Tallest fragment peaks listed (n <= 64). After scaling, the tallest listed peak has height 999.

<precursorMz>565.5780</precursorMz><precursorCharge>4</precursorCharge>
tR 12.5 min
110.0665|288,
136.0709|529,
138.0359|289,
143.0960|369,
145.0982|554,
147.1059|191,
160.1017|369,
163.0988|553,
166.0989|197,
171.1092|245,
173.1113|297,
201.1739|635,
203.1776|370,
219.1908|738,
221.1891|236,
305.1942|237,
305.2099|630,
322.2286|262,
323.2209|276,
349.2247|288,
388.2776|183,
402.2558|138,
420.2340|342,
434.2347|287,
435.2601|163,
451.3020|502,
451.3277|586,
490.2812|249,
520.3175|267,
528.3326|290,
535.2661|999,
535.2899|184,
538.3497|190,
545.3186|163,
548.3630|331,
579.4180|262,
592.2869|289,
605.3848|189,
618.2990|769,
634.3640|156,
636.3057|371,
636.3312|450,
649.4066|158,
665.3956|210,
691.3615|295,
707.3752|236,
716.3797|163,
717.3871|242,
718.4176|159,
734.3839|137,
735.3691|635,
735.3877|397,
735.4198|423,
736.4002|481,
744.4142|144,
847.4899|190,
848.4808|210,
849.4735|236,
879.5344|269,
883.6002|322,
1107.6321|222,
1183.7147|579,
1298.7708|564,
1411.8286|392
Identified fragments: 883.60 = y2; 528.33 = y4 2+; 1183.71 = y6; 1298.77 = y7; 1411.83 = y8; 420.23 = b1; 535.27 = b2; 636.31 = b3; 735.39 = b4; 848.48 = b5; 618.30 = b3-H2O; 305.21 = tag ion
Ranking:
1) (+304.21)-DDTVILDGAGDK(+304.21)K(+304.21) | 0.99
Chemical formula: C77[13C]21H167N24[15N]3O32
Theoretical neutral mass: 2258.2886 Da
Intensity explained: 27%
Bond coverage: 9 of 12
Order not shown by the fragments: G8-A9, G10-D11

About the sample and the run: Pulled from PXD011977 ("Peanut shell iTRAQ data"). The sample originates from Arachis hypogaea. Recorded for this sample: run type: fraction series; material: shell; extract: high-pH reversed-phase peptide fraction; itraq channels: mixed treatment conditions. enzyme=trypsin. Recorded on TripleTOF 5600.